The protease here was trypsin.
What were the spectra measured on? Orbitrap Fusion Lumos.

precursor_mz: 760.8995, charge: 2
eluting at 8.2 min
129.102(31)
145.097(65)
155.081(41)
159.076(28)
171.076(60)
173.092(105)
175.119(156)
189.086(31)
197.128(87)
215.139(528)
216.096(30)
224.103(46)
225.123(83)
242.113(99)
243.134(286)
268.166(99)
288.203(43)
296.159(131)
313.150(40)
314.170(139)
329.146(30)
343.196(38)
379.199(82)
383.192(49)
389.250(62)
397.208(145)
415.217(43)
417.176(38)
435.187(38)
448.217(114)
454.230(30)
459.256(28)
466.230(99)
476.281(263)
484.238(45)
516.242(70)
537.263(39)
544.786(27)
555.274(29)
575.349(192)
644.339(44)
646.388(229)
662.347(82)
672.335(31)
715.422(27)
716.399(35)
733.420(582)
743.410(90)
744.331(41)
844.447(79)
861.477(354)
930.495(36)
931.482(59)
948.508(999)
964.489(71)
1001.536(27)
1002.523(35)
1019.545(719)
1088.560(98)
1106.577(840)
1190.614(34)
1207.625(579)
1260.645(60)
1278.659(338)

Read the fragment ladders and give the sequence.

The precursor at m/z 760.8995 with charge 2+ has a neutral mass of 1519.784 Da.

y series, read from the C-terminus, starting from water plus a proton (19.018):
y1 175.119: +156.101 = R
y2 288.203: +113.084 = L/I
y3 389.250: +101.047 = T
y4 476.281: +87.031 = S
y5 575.349: +99.068 = V
y6 646.388: +71.039 = A
y7 733.420: +87.032 = S
y8 861.477: +128.057 = Q
y9 948.508: +87.031 = S
y10 1019.545: +71.037 = A
y11 1106.577: +87.032 = S
y12 1207.625: +101.048 = T
y13 1278.659: +71.034 = A
What remains between the final y ion and the whole peptide (MH+)? 242.13 = a gap (could be E + L/I, or K + N, in either order)

b ladder from the N-terminus, baseline proton = 1.007:
b2 243.134: +242.127 = a gap (could be E + L/I, or K + N, in either order)
b3 314.170: +71.036 = A
b4 415.217: +101.047 = T

Combined: (242.127 Da)ATSASQSAVSTLR. These steps give only the mass of each gap. L = Leu or Ile.

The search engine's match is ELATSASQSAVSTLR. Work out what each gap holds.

242.127 = EL (calculated 242.127)
Its calculated mass is 1519.784 Da, and the precursor gives 1519.784.

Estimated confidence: 99%
What each peak is: 175.119 = y(1) +R, 288.203 = y(2) +L, 389.250 = y(3) +T, 476.281 = y(4) +S, 575.349 = y(5) +V, 646.388 = y(6) +A, 733.420 = y(7) +S, 861.477 = y(8) +Q, 948.508 = y(9) +S, 1019.545 = y(10) +A, 1106.577 = y(11) +S, 1207.625 = y(12) +T, 1278.659 = y(13) +A, 243.134 = b(2) +EL, 314.170 = b(3) +A, 415.217 = b(4) +T, 459.256 = y(4)-NH3, 844.447 = y(8)-NH3, 930.495 = y(9)-H2O, 931.482 = y(9)-NH3, 1001.536 = y(10)-H2O, 1002.523 = y(10)-NH3, 1088.560 = y(11)-H2O, 544.786 = y(11)-H2O++, 1260.645 = y(13)-H2O, 225.123 = b(2)-H2O, 296.159 = b(3)-H2O, 397.208 = b(4)-H2O, 484.238 = b(5)-H2O, 555.274 = b(6)-H2O, 215.139 = a(2), 145.097 = internal-AT-CO, 155.081 = internal-AT-H2O, 159.076 = internal-SA, 171.076 = internal-TS-H2O, 173.092 = internal-AT, 189.086 = internal-TS, 216.096 = internal-SQ